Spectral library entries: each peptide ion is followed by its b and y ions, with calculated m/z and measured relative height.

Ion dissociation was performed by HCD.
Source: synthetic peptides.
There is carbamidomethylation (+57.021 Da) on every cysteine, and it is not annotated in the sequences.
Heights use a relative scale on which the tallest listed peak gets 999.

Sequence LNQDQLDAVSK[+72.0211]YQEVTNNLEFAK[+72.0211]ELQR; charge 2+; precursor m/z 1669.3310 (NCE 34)
{175.119, 457} [y1]
{228.134, 125} [b2]
{303.178, 332} [y2]
{356.193, 173} [b3]
{416.262, 463} [y3]
{471.220, 302} [b4]
{545.304, 582} [y4]
{599.278, 361} [b5]
{712.362, 223} [b6]
{745.420, 625} [y5]
{816.457, 872} [y6]
{827.389, 183} [b7]
{898.427, 183} [b8]
{963.526, 999} [y7]
{997.495, 225} [b9]
{1092.568, 732} [y8]
{1205.652, 324} [y9]
{1319.695, 391} [y10]
{1433.738, 438} [y11]
{1534.786, 963} [y12]
{1633.854, 380} [y13]
{1762.897, 243} [y14]
{1890.956, 197} [y15]

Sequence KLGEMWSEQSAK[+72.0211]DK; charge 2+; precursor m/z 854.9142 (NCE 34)
{147.113, 936} [y1]
{262.140, 900} [y2]
{428.250, 212} [b4]
{462.256, 758} [y3]
{533.293, 795} [y4]
{559.291, 178} [b5]
{620.325, 518} [y5]
{734.325, 404} [y12++]
{745.370, 450} [b6]
{748.384, 343} [y6]
{790.867, 292} [y13++]
{877.426, 187} [y7]
{964.458, 999} [y8]
{1089.503, 238} [b9]
{1150.537, 863} [y9]
{1247.573, 201} [b11]
{1467.642, 426} [y12]
{1580.726, 428} [y13]

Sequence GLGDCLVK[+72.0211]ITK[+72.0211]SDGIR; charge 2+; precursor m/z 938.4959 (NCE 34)
{171.113, 97} [b2]
{175.119, 479} [y1]
{228.134, 95} [b3]
{288.203, 225} [y2]
{343.161, 117} [b4]
{345.224, 594} [y3]
{460.251, 55} [y4]
{503.192, 66} [b5]
{547.283, 183} [y5]
{747.400, 191} [y6]
{824.932, 91} [y13++]
{848.447, 680} [y7]
{961.531, 726} [y8]
{1161.647, 999} [y9]
{1260.716, 607} [y10]
{1373.800, 138} [y11]

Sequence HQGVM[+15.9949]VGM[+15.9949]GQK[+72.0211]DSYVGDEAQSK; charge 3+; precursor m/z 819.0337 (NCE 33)
{147.113, 112} [y1]
{181.605, 43} [y3++]
{234.145, 210} [y2]
{266.125, 144} [b2]
{285.129, 67} [b5++]
{323.146, 40} [b3]
{362.203, 107} [y3]
{363.174, 121} [b7++]
{422.215, 220} [b4]
{433.241, 202} [y4]
{436.691, 68} [b8++]
{465.202, 58} [b9++]
{562.283, 241} [y5]
{569.250, 272} [b5]
{629.289, 116} [b11++]
{668.318, 451} [b6]
{677.310, 93} [y6]
{699.823, 40} [y12++]
{725.340, 213} [b7]
{734.332, 999} [y7]
{792.363, 31} [y14++]
{833.400, 592} [y8]
{872.375, 133} [b8]
{929.397, 37} [b9]
{996.463, 420} [y9]
{1047.449, 40} [b19++]
{1057.455, 199} [b10]
{1083.495, 293} [y10]
{1198.522, 354} [y11]
{1257.571, 49} [b11]
{1398.638, 114} [y12]
{1583.718, 39} [y14]

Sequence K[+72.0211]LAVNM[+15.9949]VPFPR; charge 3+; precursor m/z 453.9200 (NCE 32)
{136.589, 12} [y2++]
{175.119, 135} [y1]
{258.650, 14} [y4++]
{272.172, 141} [y2]
{299.682, 61} [b5++]
{314.207, 106} [b2]
{373.199, 84} [b6++]
{385.245, 118} [b3]
{419.240, 120} [y3]
{484.313, 64} [b4]
{516.293, 999} [y4]
{598.356, 222} [b5]
{615.361, 15} [y5]
{745.391, 92} [b6]
{844.460, 12} [b7]

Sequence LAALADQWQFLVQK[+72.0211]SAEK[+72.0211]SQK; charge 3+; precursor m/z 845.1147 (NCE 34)
{147.113, 436} [y1]
{181.605, 202} [y3++]
{185.128, 458} [b2]
{256.166, 422} [b3]
{362.203, 295} [y3]
{369.250, 92} [b4]
{440.287, 84} [b5]
{525.277, 82} [y8++]
{555.314, 56} [b6]
{562.320, 223} [y4]
{683.372, 114} [b7]
{691.362, 250} [y5]
{762.399, 300} [y6]
{849.431, 999} [y7]
{869.452, 96} [b8]
{997.510, 235} [b9]
{1049.547, 435} [y8]
{1144.579, 287} [b10]
{1177.606, 324} [y9]
{1257.663, 131} [b11]
{1276.674, 359} [y10]
{1389.758, 349} [y11]
{1536.827, 76} [y12]

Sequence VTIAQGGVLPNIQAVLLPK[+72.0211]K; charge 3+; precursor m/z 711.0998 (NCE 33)
{147.113, 47} [y1]
{201.123, 79} [b2]
{314.207, 60} [b3]
{347.229, 76} [y2]
{385.245, 75} [b4]
{444.282, 999} [y3]
{513.303, 35} [b5]
{557.366, 219} [y4]
{570.325, 10} [b6]
{627.346, 42} [b7]
{646.900, 32} [y11++]
{670.450, 175} [y5]
{726.414, 117} [b8]
{769.518, 174} [y6]
{839.499, 135} [b9]
{840.555, 218} [y7]
{968.614, 111} [y8]
{1050.594, 84} [b11]
{1081.698, 28} [y9]
{1163.678, 39} [b12]
{1195.741, 16} [y10]
{1292.794, 66} [y11]
{1405.878, 13} [y12]

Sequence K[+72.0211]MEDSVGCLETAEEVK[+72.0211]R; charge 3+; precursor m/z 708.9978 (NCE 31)
{175.119, 984} [y1]
{237.655, 19} [y3++]
{332.164, 234} [b2]
{366.698, 13} [y5++]
{375.235, 442} [y2]
{381.671, 110} [b6++]
{402.217, 71} [y6++]
{410.181, 148} [b7++]
{452.740, 9} [y7++]
{461.206, 88} [b3]
{474.303, 437} [y3]
{603.346, 623} [y4]
{661.784, 36} [b11++]
{663.265, 233} [b5]
{731.864, 39} [y12++]
{732.389, 999} [y5]
{762.334, 134} [b6]
{803.426, 853} [y6]
{819.355, 127} [b7]
{832.893, 38} [y14++]
{897.415, 29} [y15++]
{904.473, 905} [y7]
{1033.516, 376} [y8]
{1146.600, 86} [y9]

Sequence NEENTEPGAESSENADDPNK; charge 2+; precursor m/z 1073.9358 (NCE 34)
{147.113, 81} [y1]
{244.093, 657} [b2]
{261.156, 62} [y2]
{358.208, 533} [y3]
{373.135, 504} [b3]
{473.235, 151} [y4]
{487.178, 89} [b4]
{588.226, 170} [b5]
{659.299, 124} [y6]
{715.805, 111} [y14++]
{717.269, 42} [b6]
{773.342, 156} [y7]
{780.326, 178} [y15++]
{902.385, 41} [y8]
{989.417, 83} [y9]
{1076.449, 188} [y10]
{1205.492, 103} [y11]
{1276.529, 42} [y12]
{1333.550, 75} [y13]
{1430.603, 999} [y14]
{1559.646, 40} [y15]